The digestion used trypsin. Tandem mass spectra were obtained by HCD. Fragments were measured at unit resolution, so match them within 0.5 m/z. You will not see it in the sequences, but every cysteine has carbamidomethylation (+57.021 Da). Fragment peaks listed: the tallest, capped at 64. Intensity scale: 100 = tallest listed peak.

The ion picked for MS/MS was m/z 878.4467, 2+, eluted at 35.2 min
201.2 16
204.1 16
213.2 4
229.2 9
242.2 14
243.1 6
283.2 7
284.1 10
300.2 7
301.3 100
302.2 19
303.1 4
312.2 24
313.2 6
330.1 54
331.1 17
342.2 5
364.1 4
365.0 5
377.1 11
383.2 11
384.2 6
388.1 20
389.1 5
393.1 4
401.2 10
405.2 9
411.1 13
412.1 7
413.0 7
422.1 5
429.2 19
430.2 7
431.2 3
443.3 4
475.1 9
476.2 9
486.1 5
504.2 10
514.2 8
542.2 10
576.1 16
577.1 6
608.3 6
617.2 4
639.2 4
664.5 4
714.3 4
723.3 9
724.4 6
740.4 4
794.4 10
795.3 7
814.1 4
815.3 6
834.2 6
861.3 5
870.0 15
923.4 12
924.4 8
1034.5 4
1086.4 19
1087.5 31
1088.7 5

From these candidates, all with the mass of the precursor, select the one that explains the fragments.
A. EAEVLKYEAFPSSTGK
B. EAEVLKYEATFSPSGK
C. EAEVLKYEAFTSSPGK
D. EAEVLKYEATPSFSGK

C, that is, EAEVLKYEAFTSSPGK. Count the b and y ions that match: 15 for A, 15 for B, 17 for C and 13 for D.

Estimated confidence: almost certain, 99%
Fragment ions: 201.2 = b2; 204.1 = y2; 283.2 = y3-18; 284.1 = y3-17; 301.3 = y3; 312.2 = b3-18; 330.1 = b3; 388.1 = y4; 389.1 = y4 isotope; 401.2 = a4; 411.1 = b4-18; 429.2 = b4; 430.2 = b4 isotope; 475.1 = y5; 514.2 = a5; 542.2 = b5; 576.1 = y6; 577.1 = y6 isotope; 664.5 = y12^2+; 723.3 = y7; 794.4 = y8; 814.1 = y15^2+; 815.3 = b7-18; 923.4 = y9; 924.4 = y9 isotope; 1086.4 = y10